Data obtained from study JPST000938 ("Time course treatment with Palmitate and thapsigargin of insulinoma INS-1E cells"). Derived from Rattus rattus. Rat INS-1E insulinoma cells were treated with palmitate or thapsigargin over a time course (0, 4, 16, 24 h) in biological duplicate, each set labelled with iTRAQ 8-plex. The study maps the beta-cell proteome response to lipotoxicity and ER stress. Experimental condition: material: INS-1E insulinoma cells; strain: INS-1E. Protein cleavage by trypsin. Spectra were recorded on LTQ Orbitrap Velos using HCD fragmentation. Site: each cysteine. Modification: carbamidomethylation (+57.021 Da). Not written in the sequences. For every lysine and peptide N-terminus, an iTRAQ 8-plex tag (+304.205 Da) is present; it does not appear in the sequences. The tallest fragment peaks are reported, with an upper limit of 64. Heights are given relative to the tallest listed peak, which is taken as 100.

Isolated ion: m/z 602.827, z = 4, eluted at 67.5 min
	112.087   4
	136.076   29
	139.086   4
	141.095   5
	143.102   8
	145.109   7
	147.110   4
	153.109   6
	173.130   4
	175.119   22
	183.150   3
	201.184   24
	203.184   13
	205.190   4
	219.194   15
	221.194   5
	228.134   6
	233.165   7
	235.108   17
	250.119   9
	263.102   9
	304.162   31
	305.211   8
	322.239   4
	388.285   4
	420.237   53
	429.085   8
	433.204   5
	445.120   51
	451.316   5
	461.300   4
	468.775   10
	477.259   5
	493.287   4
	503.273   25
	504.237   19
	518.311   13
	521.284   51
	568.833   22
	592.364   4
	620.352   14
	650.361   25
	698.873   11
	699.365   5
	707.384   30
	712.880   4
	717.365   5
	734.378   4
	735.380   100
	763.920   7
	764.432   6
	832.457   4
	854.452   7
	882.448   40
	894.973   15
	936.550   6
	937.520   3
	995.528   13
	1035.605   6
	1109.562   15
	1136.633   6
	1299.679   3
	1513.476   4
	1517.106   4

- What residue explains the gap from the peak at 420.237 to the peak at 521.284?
  The two peaks differ by 101.047; this matches threonine (T), residue mass 101.048.

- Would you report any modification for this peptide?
  The answer is no.

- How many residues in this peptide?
  15 residues in total.

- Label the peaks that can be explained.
  y1 at 175.119, y2 at 304.162, y3 at 433.204, y4 at 504.237, y5 at 936.550, y5(2+) at 468.775, y6 at 1035.605, y6(2+) at 518.311, y7 at 1136.633, y7(2+) at 568.833, y8(2+) at 650.361, y9(2+) at 707.384, y10(2+) at 763.920, y12(2+) at 894.973, b1 at 420.237, b2 at 521.284, b3 at 620.352, b4 at 735.380, b5 at 882.448, b6 at 995.528, b7 at 1109.562, y9-17(2+) at 698.873, b2-18 at 503.273, b4-18 at 717.365, a2 at 493.287, a3 at 592.364, a5 at 854.452, internal LN at 228.134, internal DF-28 at 235.108, internal DF at 263.102, imm R-17 at 112.087, imm Y at 136.076, cleaved tag at 305.211, y9-17(2+) 13C at 699.365, y10(2+) 13C at 764.432

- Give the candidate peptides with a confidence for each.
  DTVDFLNYTVKAEER
ID confidence: 99%
Lower-ranked matches: none close

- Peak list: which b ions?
  b1, b2, b3, b4, b5, b6 and b7.

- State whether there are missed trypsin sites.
  The enzyme failed to cut after K11, giving a count of 1.

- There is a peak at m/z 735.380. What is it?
  The signal at m/z 735.380 corresponds to b4, namely the first 4 residues (DTVD), charge 1+.